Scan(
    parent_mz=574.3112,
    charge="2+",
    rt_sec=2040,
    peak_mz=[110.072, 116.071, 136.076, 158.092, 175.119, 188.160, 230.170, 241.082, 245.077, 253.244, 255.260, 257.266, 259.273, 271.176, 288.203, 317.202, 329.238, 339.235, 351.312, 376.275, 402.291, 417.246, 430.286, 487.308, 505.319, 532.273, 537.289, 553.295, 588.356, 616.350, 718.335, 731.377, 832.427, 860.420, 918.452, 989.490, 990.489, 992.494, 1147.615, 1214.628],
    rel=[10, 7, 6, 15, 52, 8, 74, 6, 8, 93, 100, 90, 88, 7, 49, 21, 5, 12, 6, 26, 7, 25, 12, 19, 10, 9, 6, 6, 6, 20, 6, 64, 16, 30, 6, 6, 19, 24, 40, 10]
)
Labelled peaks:
intact tag	230.170
b5	731.377
y1	175.119
y2	288.203
parent	1147.615
b6	860.420
y3	417.246
b1	317.202
b4	616.350
b3	487.308
a6	832.427
y1-NH3	158.092
b2	430.286
y4	532.273
y2-NH3	271.176
a2	402.291
a4	588.356
y6	718.335
Putative peptide: [TMT6plex]-SIGEDEIR
Reliability: 0.50
Next best: [TMT6plex]-SLGEDEIR (prob. 0.50)

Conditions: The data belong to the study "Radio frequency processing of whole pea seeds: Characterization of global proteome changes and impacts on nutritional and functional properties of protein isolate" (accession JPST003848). Organism(s): Lathyrus oleraceus subsp. oleraceus. The digest was prepared with trypsin. Acquisition was done on Q Exactive.